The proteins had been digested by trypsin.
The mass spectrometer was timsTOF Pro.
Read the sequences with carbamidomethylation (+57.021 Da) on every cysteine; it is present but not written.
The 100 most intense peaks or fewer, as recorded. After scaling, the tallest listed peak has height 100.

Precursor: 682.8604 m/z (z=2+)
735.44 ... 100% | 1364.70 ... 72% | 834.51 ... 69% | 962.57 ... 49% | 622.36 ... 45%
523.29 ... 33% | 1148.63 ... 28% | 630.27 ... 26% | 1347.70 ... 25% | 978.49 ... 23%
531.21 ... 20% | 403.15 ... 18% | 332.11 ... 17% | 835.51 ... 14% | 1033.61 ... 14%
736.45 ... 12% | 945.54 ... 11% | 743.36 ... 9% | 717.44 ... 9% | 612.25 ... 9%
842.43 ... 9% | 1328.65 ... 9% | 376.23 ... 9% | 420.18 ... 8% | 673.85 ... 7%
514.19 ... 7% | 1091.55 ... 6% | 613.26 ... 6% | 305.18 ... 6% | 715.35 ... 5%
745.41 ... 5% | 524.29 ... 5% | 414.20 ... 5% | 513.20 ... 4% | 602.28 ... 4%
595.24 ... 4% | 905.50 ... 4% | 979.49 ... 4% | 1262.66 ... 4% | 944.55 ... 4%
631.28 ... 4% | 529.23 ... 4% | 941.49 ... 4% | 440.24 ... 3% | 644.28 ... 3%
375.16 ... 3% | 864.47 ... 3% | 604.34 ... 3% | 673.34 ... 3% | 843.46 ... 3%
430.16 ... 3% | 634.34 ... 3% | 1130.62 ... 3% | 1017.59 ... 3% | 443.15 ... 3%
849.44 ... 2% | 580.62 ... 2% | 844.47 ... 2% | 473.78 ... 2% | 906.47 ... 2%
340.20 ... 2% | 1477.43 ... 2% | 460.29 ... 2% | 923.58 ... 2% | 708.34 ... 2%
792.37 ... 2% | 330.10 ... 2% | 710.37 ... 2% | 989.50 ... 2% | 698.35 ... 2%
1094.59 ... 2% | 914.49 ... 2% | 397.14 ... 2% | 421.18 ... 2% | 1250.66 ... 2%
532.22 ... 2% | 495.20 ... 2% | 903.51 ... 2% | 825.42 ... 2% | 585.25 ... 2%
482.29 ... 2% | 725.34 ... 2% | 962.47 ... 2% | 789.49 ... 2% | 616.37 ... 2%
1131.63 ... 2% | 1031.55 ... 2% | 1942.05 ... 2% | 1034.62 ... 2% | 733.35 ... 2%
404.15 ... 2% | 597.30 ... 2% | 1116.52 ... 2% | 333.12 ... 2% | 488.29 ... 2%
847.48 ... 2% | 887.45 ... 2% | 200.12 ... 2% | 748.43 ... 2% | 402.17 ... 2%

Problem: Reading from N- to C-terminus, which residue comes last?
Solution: Lysine, i.e. K.

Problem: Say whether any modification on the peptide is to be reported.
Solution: No, none.

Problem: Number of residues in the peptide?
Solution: It has 13 residues.

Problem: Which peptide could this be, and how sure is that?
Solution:
- TDDAQVLVFAGTK (99%)

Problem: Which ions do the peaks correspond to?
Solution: 305.18 y3, 376.23 y4, 523.29 y5, 622.36 y6, 735.44 y7, 834.51 y8, 962.57 y9, 1033.61 y10, 1148.63 y11, 332.11 b3, 403.15 b4, 531.21 b5, 630.27 b6, 743.36 b7, 842.43 b8, 989.50 b9, 604.34 y6-H2O, 717.44 y7-H2O, 944.55 y9-H2O, 945.54 y9-NH3, 1130.62 y11-H2O, 513.20 b5-H2O, 514.19 b5-NH3, 725.34 b7-H2O, 602.28 a6, 673.85 parent-H2O++, 430.16 internal-DDAQ, 333.12 b3 isotope, 404.15 b4 isotope, 524.29 y5 isotope, 631.28 b6 isotope, 736.45 y7 isotope, 835.51 y8 isotope, 1034.62 y10 isotope, 1131.63 y11-H2O isotope

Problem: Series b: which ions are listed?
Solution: b3, b4, b5, b6, b7, b8 and b9.

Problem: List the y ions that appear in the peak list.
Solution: y3, y4, y5, y6, y7, y8, y9, y10 and y11.